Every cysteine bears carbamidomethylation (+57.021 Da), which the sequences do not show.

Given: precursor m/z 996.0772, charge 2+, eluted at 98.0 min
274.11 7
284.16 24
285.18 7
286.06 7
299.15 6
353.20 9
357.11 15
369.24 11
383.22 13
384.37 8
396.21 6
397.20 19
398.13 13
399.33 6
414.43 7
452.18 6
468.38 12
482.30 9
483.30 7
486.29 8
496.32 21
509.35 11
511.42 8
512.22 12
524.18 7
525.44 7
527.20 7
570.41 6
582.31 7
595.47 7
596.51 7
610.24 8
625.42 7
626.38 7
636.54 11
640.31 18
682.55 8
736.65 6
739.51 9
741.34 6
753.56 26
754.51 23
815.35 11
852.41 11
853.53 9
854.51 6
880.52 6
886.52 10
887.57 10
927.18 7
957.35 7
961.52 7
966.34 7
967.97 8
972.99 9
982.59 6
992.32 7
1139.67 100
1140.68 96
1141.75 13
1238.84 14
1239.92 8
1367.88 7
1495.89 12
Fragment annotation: 274.11 -> y2 +VR, 815.35 -> y7, 886.52 -> y8 +A, 1139.67 -> y11 +PGV, 570.41 -> y11^2+, 1238.84 -> y12 +V, 1495.89 -> y15 +EGA, 284.16 -> b3 +GLI, 397.20 -> b4 +L, 496.32 -> b5 +V, 625.42 -> b6 +E, 682.55 -> b7 +G, 753.56 -> b8 +A, 852.41 -> b9 +V, 741.34 -> y6-NH3, 739.51 -> y15-H2O^2+, 369.24 -> a4, 468.38 -> a5, 1239.92 -> y12 iso1
Peptide: GLILVEGAVPGVAGGWIQVR
Confidence: 0.99
Modified residues: none
Formula: C92H151N25O24
Theoretical neutral mass: 1990.1364 Da
Precursor mass error: +1.7 ppm
Matched intensity: 40%
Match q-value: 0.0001
Source protein: Large ribosomal subunit protein uL3 (rplC, A9W4Q1)
Position in protein: 186-205
Protein's organism: Methylorubrum extorquens
Order not shown by the fragments: G1-I3, P10-V12, G14-Q18, V19-R20

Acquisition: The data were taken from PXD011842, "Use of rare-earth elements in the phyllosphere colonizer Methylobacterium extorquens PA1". The sample was taken from Methylorubrum extorquens PA1. Recorded for this sample: strain: PA1; material: bacterial cells. Peptides were produced with trypsin as the protease. MS/MS on Orbitrap Fusion, fragmentation by HCD. Low-resolution MS/MS; allow 0.5 m/z on fragment masses.